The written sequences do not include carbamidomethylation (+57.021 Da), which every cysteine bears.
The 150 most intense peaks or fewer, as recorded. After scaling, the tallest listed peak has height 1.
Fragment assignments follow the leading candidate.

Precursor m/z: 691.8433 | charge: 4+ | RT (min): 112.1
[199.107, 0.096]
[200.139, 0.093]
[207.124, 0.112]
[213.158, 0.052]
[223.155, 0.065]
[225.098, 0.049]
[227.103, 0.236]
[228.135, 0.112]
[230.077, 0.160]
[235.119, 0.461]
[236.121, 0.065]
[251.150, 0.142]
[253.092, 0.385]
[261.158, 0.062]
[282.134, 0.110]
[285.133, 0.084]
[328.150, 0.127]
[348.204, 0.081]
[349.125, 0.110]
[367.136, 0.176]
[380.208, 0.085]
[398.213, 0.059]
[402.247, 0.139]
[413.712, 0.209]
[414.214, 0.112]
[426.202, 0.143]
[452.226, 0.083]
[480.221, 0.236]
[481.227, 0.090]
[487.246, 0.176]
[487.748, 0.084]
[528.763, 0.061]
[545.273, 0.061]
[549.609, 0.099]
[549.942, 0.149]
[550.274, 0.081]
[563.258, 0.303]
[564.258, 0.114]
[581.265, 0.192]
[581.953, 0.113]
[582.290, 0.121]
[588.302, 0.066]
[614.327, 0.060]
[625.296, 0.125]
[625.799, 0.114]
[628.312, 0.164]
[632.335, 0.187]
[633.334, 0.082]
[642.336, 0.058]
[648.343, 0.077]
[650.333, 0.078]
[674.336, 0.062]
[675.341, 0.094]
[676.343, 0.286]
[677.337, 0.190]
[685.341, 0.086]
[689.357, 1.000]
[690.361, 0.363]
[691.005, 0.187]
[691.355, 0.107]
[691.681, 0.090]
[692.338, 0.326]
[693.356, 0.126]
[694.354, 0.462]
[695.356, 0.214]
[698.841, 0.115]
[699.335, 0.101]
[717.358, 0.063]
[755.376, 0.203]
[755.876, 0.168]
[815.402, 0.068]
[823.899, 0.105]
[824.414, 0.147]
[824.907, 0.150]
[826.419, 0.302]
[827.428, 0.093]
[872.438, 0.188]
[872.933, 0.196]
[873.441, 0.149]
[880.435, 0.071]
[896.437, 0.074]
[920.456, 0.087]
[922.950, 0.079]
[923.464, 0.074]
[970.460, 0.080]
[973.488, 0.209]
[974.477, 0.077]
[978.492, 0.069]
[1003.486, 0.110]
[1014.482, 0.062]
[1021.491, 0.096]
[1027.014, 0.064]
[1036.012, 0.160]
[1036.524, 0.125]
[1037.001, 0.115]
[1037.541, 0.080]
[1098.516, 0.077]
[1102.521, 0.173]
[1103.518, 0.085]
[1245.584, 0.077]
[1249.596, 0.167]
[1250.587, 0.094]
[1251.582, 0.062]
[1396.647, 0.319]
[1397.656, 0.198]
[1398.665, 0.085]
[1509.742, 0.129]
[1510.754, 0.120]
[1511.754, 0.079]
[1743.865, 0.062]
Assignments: y(4) 402.247 | y(6) 632.335 | y(7) 689.357 | y(8) 826.419 | y(8)++ 413.712 | y(9) 973.488 | y(9)++ 487.246 | y(10) 1102.521 | y(11) 1249.596 | y(11)++ 625.296 | y(12) 1396.647 | y(12)++ 698.841 | y(13) 1509.742 | y(13)++ 755.376 | y(14)++ 823.899 | y(14)+++ 549.609 | y(15) 1743.865 | y(15)++ 872.438 | y(15)+++ 581.953 | y(16)++ 922.950 | y(18)++ 1036.012 | b(2) 253.092 | b(3) 367.136 | b(4) 480.221 | b(5) 581.265 | b(6) 694.354 | b(8) 920.456 | b(9) 1021.491 | b(11)++ 628.312 | b(15)++ 896.437 | y(6)-H2O 614.327 | y(14)-NH3++ 815.402 | y(17)-H2O++ 978.492 | y(18)-H2O++ 1027.014 | b(3)-H2O 349.125 | b(5)-H2O 563.258 | b(5)-H2O++ 282.134 | b(6)-H2O 676.343 | b(6)-NH3 677.337 | b(9)-H2O 1003.486 | a(2) 225.098 | a(4) 452.226 | int TP 199.107 | int NL-CO 200.139 | int PH-CO 207.124 | int HL-CO 223.155 | int PE 227.103 | int NL 228.135 | int DN 230.077 | int PH 235.119 | int HL 251.150 | int LF 261.158 | int FH 285.133 | int PET 328.150 | int PHL 348.204 | int PHLFF 642.336 | int PH 13C 236.121 | y(8)++ 13C 414.214 | b(4) 13C 481.227 | y(9)++ 13C 487.748 | y(14)+++ 13C 549.942 | y(14)+++ 13C2 550.274 | b(5)-H2O 13C 564.258 | y(15)+++ 13C 582.290 | y(11)++ 13C 625.799 | y(6) 13C 633.334 | y(7) 13C 690.361 | b(6) 13C 695.356 | y(13)++ 13C 755.876 | y(8) 13C 827.428 | y(15)++ 13C 872.933 | y(15)++ 13C2 873.441 | y(10) 13C 1103.518 | y(12) 13C 1397.656 | y(12) 13C2 1398.665 | y(13) 13C 1510.754 | y(13) 13C2 1511.754
Match: HDNLTLPETPHLFFEFHGTEAGVR
Assignment confidence: 99%
Alternative assignments: none close
Mass error: +1.3 ppm | Explained intensity: 79% | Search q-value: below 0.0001 | Protein match: D-lactate dehydrogenase (cytochrome) (dld, Q1LJ79) | Organism: Cupriavidus metallidurans | Residues whose order the peaks leave open: H1-D2, P7-E8, T19-E20, A21-R24

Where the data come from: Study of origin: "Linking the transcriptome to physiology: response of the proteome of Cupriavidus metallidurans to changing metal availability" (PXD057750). Sample origin: Cupriavidus metallidurans CH34. Sample details: medium: Tris-buffered mineral salt medium with sodium gluconate. The protein sample was treated with trypsin for digestion. The measurements used Orbitrap Exploris 480 as the mass spectrometer and HCD for fragmentation.